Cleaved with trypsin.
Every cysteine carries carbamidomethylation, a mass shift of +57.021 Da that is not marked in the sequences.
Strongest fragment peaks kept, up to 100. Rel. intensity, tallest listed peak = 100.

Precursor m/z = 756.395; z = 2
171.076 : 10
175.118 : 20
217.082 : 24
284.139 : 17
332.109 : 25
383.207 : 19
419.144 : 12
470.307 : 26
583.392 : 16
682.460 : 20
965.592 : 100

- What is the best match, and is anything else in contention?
  TDDSQPWVLPVVR - 99%

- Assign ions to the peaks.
  175.118 y1, 470.307 y4, 583.392 y5, 682.460 y6, 965.592 y8, 217.082 b2, 332.109 b3, 419.144 b4, 284.139 int PW, 383.207 int PWV

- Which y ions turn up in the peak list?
  y1, y4, y5, y6 and y8.